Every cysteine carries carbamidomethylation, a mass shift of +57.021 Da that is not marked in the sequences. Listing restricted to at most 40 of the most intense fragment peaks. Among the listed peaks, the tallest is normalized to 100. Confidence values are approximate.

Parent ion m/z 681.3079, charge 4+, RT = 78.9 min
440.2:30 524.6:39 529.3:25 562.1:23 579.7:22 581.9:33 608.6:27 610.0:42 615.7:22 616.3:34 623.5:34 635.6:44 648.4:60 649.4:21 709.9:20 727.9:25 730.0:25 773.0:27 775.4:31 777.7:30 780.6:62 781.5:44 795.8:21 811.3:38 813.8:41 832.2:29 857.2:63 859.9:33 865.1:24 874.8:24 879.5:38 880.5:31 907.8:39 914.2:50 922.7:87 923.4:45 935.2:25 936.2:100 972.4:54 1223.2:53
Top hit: ADVQAHGEGQEFSITCLVDEEEMK
Conf.: 90%
Modifications: only the fixed ones; Chemical formula: C113H176N30O44S2; Precursor mass error: +4.7 ppm; Intensity explained: 22%; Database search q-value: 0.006; Taxon: Homo sapiens; Measured neutral mass: 2721.202 Da
Peak annotations:
m/z 922.7: b17 2+
m/z 972.4: b18 2+
m/z 1223.2: b22 2+
m/z 635.6: b12 2+
m/z 879.5: y7
m/z 440.2: y7 2+
m/z 562.1: b11 2+

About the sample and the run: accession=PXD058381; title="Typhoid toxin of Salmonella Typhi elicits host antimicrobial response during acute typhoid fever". organism=Homo sapiens. The sample: material: blood plasma, immunodepleted of 14 abundant proteins. Enzyme used for proteolysis: trypsin. Acquisition: CID on LTQ Orbitrap Elite. Low-resolution MS/MS; allow 0.5 m/z on fragment masses.